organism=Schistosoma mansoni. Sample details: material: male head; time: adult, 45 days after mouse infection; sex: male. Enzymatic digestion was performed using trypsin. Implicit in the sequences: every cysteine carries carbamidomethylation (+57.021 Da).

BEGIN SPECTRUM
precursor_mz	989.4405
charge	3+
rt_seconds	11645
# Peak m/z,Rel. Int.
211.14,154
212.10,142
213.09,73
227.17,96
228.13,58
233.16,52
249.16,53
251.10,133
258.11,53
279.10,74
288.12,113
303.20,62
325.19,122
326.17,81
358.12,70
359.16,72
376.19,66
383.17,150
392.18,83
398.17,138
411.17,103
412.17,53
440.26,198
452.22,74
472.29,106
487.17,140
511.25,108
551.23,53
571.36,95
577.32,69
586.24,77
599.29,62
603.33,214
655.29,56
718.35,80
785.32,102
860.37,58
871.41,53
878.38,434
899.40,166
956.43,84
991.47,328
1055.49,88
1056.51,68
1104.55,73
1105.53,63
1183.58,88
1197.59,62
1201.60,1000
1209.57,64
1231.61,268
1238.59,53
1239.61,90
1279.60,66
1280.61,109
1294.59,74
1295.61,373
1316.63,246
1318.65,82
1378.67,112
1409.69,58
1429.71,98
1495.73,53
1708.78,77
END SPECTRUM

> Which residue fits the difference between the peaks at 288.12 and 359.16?
Here the gap is 71.04, a match for alanine (A) with its residue mass of 71.04.

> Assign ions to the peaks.
303.20,y3 +GVK
440.26,y4 +H
603.33,y5 +Y
718.35,y6 +D
878.38,y7 +C
991.47,y8 +I
1104.55,y9 +L
1201.60,y10 +P
1316.63,y11 +D
1429.71,y12 +L
288.12,b3 +TGE
359.16,b4 +A
860.37,y7-H2O
1183.58,y10-H2O
258.11,internal-GEA
326.17,internal-LDP
392.18,internal-IDY
599.29,internal-PLICD

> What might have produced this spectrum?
{"TGEAECYSTFIDYLDPLICDYHGVK": "high"}